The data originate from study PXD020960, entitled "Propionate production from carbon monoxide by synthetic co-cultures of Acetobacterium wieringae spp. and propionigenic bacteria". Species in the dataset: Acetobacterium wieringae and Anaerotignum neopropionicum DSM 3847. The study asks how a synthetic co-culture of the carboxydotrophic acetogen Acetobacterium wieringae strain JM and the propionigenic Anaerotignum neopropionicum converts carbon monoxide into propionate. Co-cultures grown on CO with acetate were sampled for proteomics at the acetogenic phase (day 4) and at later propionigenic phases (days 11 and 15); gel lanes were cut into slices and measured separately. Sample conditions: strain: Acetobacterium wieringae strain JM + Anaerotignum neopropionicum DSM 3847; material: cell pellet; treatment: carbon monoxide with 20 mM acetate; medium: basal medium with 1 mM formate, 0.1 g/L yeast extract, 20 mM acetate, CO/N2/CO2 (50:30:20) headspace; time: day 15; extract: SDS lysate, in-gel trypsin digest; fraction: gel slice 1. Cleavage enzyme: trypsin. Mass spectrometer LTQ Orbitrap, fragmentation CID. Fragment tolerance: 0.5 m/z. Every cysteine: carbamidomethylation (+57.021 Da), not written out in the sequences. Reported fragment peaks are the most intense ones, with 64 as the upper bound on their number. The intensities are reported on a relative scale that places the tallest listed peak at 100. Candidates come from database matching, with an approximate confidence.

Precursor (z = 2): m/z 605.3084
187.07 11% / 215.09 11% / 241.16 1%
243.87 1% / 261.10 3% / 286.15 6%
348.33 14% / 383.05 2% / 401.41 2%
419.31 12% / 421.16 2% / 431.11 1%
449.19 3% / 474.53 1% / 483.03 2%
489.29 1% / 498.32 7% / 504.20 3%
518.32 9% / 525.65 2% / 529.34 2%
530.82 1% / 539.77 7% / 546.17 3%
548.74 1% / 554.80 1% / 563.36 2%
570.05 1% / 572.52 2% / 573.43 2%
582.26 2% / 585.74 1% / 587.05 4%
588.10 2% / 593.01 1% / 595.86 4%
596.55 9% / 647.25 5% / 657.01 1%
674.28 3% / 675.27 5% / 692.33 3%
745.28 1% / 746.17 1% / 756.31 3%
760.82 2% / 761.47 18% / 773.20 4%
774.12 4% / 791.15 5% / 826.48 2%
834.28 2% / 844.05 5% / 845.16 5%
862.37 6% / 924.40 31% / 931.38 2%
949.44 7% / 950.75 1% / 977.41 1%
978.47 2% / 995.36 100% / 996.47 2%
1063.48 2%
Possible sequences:
1) TLAYNEVASNK	99%
Mods: none; Calculated mass: 1208.6037 Da; Matched intensity: 75%; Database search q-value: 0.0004; Protein match: Argininosuccinate synthase (argG_2, A0A136WIL8); Position in protein: 299-309; Taxon: Anaerotignum neopropionicum; Residues whose order the peaks leave open: T1-L2
Identified fragments:
187.07,a2
215.09,b2
261.10,y2
286.15,b3
348.33,y3
419.31,y4
421.16,a4
449.19,b4
498.32,y9 2+
518.32,y5
546.17,b5-NH3
596.55,parent-H2O 2+
647.25,y6
674.28,b6-H2O
675.27,b6-NH3
692.33,b6
761.47,y7
862.37,b8
924.40,y8
931.38,b9-H2O
949.44,b9
995.36,y9
996.47,y9 isotope
1063.48,b10